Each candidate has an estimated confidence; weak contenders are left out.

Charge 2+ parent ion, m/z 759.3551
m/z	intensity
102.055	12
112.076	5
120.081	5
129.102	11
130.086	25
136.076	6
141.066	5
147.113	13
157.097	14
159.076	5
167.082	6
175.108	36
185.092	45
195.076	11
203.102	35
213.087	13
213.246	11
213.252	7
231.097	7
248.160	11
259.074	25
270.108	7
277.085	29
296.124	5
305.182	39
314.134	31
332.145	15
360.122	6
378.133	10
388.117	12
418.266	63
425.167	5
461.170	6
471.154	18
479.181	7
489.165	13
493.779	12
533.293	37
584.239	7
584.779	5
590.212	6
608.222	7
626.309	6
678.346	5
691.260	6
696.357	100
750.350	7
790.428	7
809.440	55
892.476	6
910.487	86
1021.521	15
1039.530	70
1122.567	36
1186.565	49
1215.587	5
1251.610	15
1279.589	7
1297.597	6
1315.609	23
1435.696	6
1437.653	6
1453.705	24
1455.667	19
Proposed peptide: TTEM[Oxidation]ETIYDLGTK (near certain, 99%)
Modifications: oxidation on M4; Molecular formula: C64H104N14O26S; Calculated monoisotopic mass: 1516.6967 Da; Explained intensity: 82%; Bond coverage: 11 of 12; Taxon: Homo sapiens; Precursor neutral mass: 1516.696 Da
Interpreted peaks: 147.11 (y1), 248.16 (y2), 305.18 (y3), 418.27 (y4), 533.29 (y5), 696.36 (y6), 809.44 (y7), 910.49 (y8), 1039.53 (y9), 1186.57 (y10), 1315.61 (y11), 203.10 (b2), 332.15 (b3), 479.18 (b4), 608.22 (b5), 129.10 (y1-H2O), 130.09 (y1-NH3), 678.35 (y6-H2O), 892.48 (y8-H2O), 1021.52 (y9-H2O), 1122.57 (y10-CH4SO), 584.78 (y10-H2O(2+)), 1251.61 (y11-CH4SO), 1297.60 (y11-H2O), 185.09 (b2-H2O), 314.13 (b3-H2O), 461.17 (b4-H2O), 590.21 (b5-H2O), 691.26 (b6-H2O), 175.11 (a2), 750.35 (precursor-H2O(2+)), 141.07 (internal GT-H2O), 159.08 (internal GT), 213.09 (internal TE-H2O), 231.10 (internal TE), 259.07 (internal EM[Oxidation]-H2O), 277.09 (internal EM[Oxidation]), 360.12 (internal TEM[Oxidation]-H2O), 378.13 (internal TEM[Oxidation]), 102.06 (immonium E), 136.08 (immonium Y)

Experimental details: The sample was obtained from Homo sapiens. The sample: strain: U2OS; material: cell lysate pull-down (bound fraction); extract: nanotrap immunoprecipitation. Proteins were proteolysed with trypsin. Run on Q Exactive HF. Charge deconvolution was applied to those fragments whose charge was readable.